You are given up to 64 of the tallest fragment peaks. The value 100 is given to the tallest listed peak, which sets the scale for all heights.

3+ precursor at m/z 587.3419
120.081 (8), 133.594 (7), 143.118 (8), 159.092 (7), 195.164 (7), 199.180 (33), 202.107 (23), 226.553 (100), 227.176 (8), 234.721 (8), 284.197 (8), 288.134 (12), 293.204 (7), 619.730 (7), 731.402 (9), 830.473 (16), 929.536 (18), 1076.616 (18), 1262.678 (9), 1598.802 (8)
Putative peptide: LLGITWFVVNENVKK
Certainty: very strong
Mods: none
Molecular formula: C84H134N20O21
Intensity explained: 46%
Backbone bonds with an ion: 7 of 14
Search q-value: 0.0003
Protein: PDZ domain-containing protein (Ferpe_0387, H9UAI4)
Protein positions: 549-563
Residues whose order the peaks leave open: I4-T5, N10-K15
Labelled peaks:
- F immonium, 120.081
- W immonium, 159.092
- a2, 199.180
- b2, 227.176
- b3, 284.197
- TW internal, 288.134
- y6, 731.402
- y7, 830.473
- y8, 929.536
- y9, 1076.616
- y10, 1262.678

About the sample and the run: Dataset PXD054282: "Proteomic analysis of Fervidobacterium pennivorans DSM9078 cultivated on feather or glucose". The sample analysed here came from Fervidobacterium pennivorans DSM 9078. Sample details: strain: DSM 9078; genome: CP003260. Protease used: trypsin. These spectra were measured on Orbitrap Exploris 480.